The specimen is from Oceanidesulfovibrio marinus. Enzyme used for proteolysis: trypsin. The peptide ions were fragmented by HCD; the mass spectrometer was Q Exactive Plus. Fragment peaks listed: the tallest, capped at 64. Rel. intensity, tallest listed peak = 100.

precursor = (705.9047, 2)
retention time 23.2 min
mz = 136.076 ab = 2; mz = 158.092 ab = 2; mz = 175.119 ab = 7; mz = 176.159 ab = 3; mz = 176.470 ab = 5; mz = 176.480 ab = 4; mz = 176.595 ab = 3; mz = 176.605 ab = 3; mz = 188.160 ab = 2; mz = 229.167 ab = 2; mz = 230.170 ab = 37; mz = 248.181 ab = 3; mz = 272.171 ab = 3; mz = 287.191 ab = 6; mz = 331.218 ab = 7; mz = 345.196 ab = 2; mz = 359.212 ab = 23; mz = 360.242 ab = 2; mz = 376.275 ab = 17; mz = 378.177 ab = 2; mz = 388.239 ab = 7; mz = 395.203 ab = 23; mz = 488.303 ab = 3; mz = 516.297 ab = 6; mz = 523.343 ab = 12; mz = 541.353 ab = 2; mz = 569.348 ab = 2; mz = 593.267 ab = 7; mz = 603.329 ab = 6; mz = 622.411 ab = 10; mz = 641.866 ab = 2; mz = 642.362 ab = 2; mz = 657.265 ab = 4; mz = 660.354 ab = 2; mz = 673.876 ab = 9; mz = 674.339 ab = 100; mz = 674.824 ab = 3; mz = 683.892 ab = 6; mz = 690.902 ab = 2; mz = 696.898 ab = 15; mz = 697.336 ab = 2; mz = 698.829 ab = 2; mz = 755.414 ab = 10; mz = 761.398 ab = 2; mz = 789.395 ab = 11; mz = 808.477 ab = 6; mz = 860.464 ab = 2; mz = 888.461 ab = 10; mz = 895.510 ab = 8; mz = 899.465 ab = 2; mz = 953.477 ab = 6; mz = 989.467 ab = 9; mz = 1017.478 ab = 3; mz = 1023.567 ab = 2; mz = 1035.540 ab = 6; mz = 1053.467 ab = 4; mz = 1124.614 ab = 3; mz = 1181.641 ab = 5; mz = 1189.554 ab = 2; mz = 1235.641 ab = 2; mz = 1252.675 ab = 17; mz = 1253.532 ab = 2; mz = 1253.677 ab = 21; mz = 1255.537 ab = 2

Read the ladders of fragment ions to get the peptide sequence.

The precursor sits at m/z 705.9047 with charge 2+, so the neutral mass is 1409.795 Da.

y fragments, read from the C-terminus, starting with one water and one proton (19.018):
y1 376.275: +357.257 = K(+229.16)
y2 523.343: +147.068 = F
y3 622.411: +99.068 = V
y ion 808.477: +186.066 = a gap, perhaps W, or A + D, or E + G
y ion 895.510: +87.033 = S
y ion 1023.567: +128.057 = Q
y ion 1124.614: +101.047 = T
From the last y ion up to MH+: 286.19 = G with the terminal +229.16

Stepping through the b ions from the N-terminus, beginning from a proton (1.007):
b1 287.191: +286.184 = G with the terminal +229.16
b2 388.239: +101.048 = T
b3 516.297: +128.058 = Q
b4 603.329: +87.032 = S
b5 660.354: +57.025 = G
b6 789.395: +129.041 = E
b7 888.461: +99.066 = V
Delta (MH+ - H2O - last b): 504.33 = a gap, perhaps F + K(+229.16)

Assigned peptide (tmt)-GTQSGEVFK(tmt), theoretical mass 1409.792 Da.

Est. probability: 99%
Annotation: [(230.17, "intact tag"), (287.19, "b1"), (360.24, "a2"), (376.28, "y1"), (388.24, "b2"), (488.30, "a3"), (516.30, "b3"), (523.34, "y2"), (603.33, "b4"), (622.41, "y3"), (660.35, "b5"), (696.90, "prec-H2O++"), (761.40, "a6"), (789.40, "b6"), (808.48, "y5"), (860.46, "a7"), (888.46, "b7"), (895.51, "y6"), (1023.57, "y7"), (1124.61, "y8")]
Likely also present: (tmt)-EPIADM(ox)DGYR, 2+, precursor 706.34. Ions: y1 175.12, y3 395.20, b3 569.35, y5 657.27, b5 755.41, b7 1017.48, y9 1053.47